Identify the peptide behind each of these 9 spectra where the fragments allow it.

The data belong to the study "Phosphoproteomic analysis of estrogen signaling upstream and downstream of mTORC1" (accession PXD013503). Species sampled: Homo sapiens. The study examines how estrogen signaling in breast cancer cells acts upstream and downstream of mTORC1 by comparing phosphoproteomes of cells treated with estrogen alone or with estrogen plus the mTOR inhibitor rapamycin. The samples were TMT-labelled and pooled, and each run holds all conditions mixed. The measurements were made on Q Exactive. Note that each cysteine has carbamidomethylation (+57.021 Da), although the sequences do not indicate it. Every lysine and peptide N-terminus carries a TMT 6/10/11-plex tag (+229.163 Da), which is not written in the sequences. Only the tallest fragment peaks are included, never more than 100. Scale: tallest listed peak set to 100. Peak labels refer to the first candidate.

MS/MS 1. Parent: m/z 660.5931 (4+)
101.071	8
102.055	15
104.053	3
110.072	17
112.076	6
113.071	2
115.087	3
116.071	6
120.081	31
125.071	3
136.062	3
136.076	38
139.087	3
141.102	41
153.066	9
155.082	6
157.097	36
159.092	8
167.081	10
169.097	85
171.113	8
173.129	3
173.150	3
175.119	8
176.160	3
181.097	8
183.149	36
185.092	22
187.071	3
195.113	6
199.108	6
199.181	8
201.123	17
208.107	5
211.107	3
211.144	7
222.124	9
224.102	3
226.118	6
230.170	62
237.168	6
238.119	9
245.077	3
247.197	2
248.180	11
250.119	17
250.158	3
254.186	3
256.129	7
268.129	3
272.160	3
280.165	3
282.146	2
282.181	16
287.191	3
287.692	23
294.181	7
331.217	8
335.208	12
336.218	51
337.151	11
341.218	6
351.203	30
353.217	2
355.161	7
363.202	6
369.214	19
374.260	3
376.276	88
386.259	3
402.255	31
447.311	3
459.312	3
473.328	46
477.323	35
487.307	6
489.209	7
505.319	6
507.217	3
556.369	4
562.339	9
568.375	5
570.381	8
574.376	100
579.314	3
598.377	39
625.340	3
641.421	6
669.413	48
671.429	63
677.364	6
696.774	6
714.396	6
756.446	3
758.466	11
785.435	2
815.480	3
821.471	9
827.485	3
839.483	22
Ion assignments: no assignments
First choice: no peptide assigned

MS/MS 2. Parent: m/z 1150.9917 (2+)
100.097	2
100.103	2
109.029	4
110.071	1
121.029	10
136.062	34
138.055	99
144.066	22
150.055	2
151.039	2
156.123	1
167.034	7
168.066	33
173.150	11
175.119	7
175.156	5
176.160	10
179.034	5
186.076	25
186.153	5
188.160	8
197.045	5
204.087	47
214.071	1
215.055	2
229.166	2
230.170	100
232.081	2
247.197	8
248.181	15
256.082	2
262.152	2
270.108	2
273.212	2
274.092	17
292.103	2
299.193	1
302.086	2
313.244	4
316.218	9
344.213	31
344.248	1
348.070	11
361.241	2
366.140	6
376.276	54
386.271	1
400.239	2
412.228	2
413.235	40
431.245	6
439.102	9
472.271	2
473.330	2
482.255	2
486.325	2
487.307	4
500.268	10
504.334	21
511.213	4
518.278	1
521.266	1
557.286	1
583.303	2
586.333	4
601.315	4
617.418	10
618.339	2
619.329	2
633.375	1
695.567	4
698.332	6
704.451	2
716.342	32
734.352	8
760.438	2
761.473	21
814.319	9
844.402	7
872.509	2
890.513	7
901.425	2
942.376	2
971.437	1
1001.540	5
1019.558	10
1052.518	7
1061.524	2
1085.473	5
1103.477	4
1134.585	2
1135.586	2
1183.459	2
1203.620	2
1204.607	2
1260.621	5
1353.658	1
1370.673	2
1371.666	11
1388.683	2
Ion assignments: no assignments
First choice: no peptide assigned

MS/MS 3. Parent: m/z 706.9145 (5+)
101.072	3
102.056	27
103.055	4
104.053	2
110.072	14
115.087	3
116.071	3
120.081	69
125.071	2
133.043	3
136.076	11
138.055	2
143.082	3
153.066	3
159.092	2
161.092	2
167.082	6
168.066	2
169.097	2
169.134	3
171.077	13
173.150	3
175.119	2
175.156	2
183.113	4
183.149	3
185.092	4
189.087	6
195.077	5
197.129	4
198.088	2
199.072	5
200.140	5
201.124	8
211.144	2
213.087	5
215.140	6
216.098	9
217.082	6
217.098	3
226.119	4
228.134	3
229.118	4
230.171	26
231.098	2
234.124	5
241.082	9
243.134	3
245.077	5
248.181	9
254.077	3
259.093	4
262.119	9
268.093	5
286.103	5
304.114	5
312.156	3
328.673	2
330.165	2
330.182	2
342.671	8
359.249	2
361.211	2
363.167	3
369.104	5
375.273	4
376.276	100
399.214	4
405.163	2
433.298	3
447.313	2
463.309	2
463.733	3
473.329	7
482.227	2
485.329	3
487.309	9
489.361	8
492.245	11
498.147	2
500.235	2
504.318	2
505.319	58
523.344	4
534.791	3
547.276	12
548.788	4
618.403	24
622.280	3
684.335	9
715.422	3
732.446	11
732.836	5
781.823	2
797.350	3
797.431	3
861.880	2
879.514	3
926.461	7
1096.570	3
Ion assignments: no assignments
First choice: unassigned

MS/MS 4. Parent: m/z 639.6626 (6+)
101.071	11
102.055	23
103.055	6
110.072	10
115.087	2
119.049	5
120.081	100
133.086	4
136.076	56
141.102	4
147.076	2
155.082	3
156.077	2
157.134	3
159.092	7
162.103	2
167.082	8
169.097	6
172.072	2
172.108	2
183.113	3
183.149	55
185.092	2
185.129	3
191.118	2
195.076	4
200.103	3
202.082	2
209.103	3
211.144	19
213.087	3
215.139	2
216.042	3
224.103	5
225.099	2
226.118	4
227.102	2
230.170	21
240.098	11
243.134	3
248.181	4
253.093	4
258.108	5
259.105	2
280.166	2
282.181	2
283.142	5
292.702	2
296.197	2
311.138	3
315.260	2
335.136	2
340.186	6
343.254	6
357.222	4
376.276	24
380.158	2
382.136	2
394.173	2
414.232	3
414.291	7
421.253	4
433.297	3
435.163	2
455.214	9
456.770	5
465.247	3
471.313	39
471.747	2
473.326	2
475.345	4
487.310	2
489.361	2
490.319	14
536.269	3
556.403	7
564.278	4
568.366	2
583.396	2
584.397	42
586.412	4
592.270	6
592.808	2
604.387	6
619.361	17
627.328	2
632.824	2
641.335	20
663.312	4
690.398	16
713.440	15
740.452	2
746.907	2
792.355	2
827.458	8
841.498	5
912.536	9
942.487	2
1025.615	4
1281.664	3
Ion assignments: no assignments
First choice: no peptide assigned

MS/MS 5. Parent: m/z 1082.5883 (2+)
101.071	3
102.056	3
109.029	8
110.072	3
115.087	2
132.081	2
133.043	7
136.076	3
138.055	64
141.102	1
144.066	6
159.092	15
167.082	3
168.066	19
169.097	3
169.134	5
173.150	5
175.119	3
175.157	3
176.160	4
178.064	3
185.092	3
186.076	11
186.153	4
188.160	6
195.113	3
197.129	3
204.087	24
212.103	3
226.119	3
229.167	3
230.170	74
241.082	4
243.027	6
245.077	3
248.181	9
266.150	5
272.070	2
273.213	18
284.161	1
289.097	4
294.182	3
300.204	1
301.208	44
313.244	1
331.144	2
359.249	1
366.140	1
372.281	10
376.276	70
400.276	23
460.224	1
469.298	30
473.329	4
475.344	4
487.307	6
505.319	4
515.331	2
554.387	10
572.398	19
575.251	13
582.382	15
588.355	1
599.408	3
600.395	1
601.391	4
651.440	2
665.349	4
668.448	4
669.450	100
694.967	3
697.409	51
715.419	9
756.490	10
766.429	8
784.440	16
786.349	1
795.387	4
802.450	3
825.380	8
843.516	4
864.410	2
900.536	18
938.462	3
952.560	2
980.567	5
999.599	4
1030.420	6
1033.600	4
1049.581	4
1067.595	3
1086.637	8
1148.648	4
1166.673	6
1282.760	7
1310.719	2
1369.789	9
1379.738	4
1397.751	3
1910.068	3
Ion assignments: 669.45 = y4 | 230.17 = intact tag | 376.28 = y1 | 697.41 = b5-H3PO4 | 301.21 = b1 | 469.30 = b3-H3PO4 | 400.28 = b2 | 572.40 = y3 | 273.21 = a1 | 900.54 = y7 | 784.44 = b6-H3PO4 | 582.38 = b4-H3PO4 | 756.49 = y5 | 372.28 = a2 | 554.39 = y3-H2O | 1369.79 = y12 | 1086.64 = y9 | 1282.76 = y11 | 1166.67 = b10-H3PO4 | 169.13 = int. PV-CO | 980.57 = b8-H3PO4 | 266.15 = int. SPV-H2O | 843.52 = y6 | 999.60 = y8 | 475.34 = y2 | 795.39 = b5 | 1033.60 = prec-H3PO4²⁺ | 185.09 = int. SP | 1397.75 = b13-H3PO4 | 1067.60 = b9-H3PO4 | 195.11 = int. PP | 167.08 = int. SP-H2O | 197.13 = int. PV | 294.18 = int. PPV | 1310.72 = b12-H3PO4 | 864.41 = b6-H2O | 651.44 = y4-H2O | 359.25 = y1-NH3 | 284.16 = int. SPV
First choice: AVS[Phospho]LDSPVSVGSSPPVK 80%; else AVSLDS[Phospho]PVSVGSSPPVK 20%
Species: Homo sapiens

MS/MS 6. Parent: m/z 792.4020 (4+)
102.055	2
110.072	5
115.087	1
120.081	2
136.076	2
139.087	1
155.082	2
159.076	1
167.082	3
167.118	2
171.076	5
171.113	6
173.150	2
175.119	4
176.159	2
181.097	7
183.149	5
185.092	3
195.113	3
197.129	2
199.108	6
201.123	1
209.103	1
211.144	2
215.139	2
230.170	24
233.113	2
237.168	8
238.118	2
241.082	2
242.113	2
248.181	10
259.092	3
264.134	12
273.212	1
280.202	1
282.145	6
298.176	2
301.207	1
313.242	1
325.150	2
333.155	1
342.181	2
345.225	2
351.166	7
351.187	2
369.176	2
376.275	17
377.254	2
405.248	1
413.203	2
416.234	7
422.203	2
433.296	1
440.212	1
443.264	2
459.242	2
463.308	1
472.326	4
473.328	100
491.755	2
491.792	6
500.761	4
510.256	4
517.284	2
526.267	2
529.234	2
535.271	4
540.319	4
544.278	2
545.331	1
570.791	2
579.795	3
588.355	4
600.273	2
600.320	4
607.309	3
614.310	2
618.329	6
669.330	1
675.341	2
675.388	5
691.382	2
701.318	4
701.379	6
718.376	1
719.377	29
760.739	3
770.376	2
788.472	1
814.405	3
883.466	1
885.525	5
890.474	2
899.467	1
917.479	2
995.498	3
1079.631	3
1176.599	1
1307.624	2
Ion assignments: 473.33 = y2 | 719.38 = b5 | 230.17 = intact tag | 376.28 = y1 | 237.17 = y2²⁺ | 416.23 = b2 | 181.10 = int. TP-H2O | 199.11 = int. TP | 618.33 = b4 | 491.79 = y7²⁺ | 171.11 = int. TP-CO | 183.15 = int. PL-CO | 885.53 = y6 | 675.39 = y4 | 510.26 = int. PPLSD | 600.32 = b4-H2O | 588.36 = y3 | 540.32 = y8²⁺ | 607.31 = int. PPPLSD | 995.50 = b18-H3PO4²⁺ | 1079.63 = y8 | 195.11 = int. PP | 102.06 = immonium E | 691.38 = a5 | 211.14 = int. PL | 517.28 = b3 | 917.48 = b7 | 413.20 = int. PLSD | 215.14 = int. IT | 890.47 = y15-H3PO4²⁺ | 443.26 = y6²⁺ | 298.18 = int. PLS | 167.12 = int. PP-CO | 197.13 = int. IT-H2O | 405.25 = int. PPPL | 788.47 = y5 | 201.12 = int. LS | 273.21 = a1 | 1176.60 = b10 | 159.08 = int. SA | 301.21 = b1 | 899.47 = b7-H2O
First choice: ADTTTPTTSAITASRSES[Phospho]PPPLSDPK 50%; else ADTTTPTTSAITASRS[Phospho]ESPPPLSDPK 15%; else ADTTTPTTSAITAS[Phospho]RSESPPPLSDPK 10%; else ADTTTPTT[Phospho]SAITASRSESPPPLSDPK 10%
Species: Homo sapiens

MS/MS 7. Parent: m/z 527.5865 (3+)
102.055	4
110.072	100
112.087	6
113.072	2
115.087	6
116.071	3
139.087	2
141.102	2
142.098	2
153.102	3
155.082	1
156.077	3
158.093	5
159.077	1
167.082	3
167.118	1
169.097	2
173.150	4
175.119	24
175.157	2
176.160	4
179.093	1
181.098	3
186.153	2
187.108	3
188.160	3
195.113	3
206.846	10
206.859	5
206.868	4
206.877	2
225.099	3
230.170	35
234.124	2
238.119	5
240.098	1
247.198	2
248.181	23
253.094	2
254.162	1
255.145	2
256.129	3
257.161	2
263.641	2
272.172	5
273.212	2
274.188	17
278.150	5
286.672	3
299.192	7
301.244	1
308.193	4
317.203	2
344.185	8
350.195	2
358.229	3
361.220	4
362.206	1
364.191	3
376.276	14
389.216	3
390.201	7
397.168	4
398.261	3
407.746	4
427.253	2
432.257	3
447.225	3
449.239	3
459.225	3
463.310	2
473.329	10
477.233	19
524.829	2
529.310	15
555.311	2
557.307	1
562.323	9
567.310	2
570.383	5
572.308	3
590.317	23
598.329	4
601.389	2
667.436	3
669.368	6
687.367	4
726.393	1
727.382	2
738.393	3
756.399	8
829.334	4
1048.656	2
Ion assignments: 110.07 = immonium H | 230.17 = intact tag | 175.12 = y1 | 590.32 = b3 | 477.23 = b2 | 274.19 = y2 | 529.31 = y5 | 562.32 = a3 | 756.40 = y8-H3PO4 | 390.20 = b1 | 669.37 = y7-H3PO4 | 112.09 = immonium R-NH3 | 158.09 = y1-NH3 | 238.12 = int. PAS-H2O | 598.33 = y6-H3PO4 | 361.22 = y3 | 432.26 = y4 | 449.24 = a2 | 225.10 = int. HS | 572.31 = b3-H2O | 364.19 = b4²⁺ | 187.11 = int. SV | 459.23 = b2-H2O | 256.13 = int. PAS | 141.10 = int. PA-CO | 169.10 = int. PA | 727.38 = b4 | 257.16 = y2-NH3 | 362.21 = a1 | 159.08 = int. SA
First choice: CSLHSAS[Phospho]PASVR 95%
Calculated mass: 1579.7381 Da
Precursor mass error: -0.3 ppm
Bond coverage: 9 of 11
Species: Homo sapiens

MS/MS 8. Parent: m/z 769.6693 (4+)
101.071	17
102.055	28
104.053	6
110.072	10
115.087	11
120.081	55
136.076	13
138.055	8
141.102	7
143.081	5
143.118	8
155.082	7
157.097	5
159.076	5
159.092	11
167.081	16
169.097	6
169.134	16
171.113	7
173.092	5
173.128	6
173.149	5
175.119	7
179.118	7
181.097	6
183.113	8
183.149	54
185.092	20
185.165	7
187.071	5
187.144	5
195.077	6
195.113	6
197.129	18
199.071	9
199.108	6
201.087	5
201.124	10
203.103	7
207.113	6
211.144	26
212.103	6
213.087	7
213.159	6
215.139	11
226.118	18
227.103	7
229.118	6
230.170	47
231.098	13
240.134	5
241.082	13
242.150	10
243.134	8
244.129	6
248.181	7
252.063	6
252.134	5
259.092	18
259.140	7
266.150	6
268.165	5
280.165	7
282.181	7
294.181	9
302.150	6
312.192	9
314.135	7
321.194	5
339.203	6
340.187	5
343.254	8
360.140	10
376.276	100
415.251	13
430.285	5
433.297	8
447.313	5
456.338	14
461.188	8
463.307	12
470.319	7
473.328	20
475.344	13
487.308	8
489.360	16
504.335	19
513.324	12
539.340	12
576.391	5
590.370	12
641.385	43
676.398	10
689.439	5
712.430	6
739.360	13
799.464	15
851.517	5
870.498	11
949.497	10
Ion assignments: no assignments
First choice: no peptide assigned

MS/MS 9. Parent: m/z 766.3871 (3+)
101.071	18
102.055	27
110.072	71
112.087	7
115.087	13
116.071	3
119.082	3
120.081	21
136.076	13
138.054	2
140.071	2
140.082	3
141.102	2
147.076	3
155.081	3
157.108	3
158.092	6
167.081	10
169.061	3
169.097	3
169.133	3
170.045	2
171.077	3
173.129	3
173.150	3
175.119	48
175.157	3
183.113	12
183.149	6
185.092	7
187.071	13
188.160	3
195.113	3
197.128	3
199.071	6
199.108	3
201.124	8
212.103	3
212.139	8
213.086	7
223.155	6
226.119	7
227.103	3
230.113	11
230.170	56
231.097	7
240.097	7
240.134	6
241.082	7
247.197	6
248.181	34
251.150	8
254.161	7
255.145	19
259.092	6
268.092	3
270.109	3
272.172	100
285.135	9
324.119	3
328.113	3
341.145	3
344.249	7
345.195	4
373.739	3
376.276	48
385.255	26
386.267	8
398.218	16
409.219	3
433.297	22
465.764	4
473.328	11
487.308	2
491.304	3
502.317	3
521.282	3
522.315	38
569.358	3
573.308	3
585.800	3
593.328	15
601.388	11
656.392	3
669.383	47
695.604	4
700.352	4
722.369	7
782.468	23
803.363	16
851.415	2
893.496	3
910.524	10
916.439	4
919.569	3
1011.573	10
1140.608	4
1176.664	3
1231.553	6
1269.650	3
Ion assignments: 272.17 = y2 | 110.07 = immonium H | 230.17 = intact tag | 175.12 = y1 | 669.38 = y5 | 522.32 = y4 | 102.06 = immonium E | 385.26 = y3 | 782.47 = y6 | 120.08 = immonium F | 255.15 = y2-NH3 | 101.07 = immonium Q | 398.22 = int. LFH | 183.11 = int. LS-H2O | 230.11 = int. TQ | 1011.57 = y8 | 910.52 = y7 | 285.14 = int. FH | 251.15 = int. HI | 201.12 = int. LS | 386.27 = b1 | 241.08 = int. EE-H2O | 254.16 = y2-H2O | 213.09 = int. ET-H2O | 231.10 = int. ET | 722.37 = y12²⁺ | 112.09 = immonium R-NH3 | 158.09 = y1-NH3 | 223.16 = int. HI-CO | 259.09 = int. EE | 465.76 = b7-H3PO4²⁺ | 1140.61 = y9 | 157.11 = y1-H2O | 893.50 = y7-NH3 | 173.13 = int. LS-CO | 212.10 = int. TQ-H2O | 569.36 = b3-NH3 | 1269.65 = y10 | 656.39 = b4-NH3
First choice: RLSST[Phospho]SSEETQLFHIPR 35%; else RLSS[Phospho]TSSEETQLFHIPR 25%; else RLSSTSS[Phospho]EETQLFHIPR 15%; else RLSSTS[Phospho]SEETQLFHIPR 10%
Species: Homo sapiens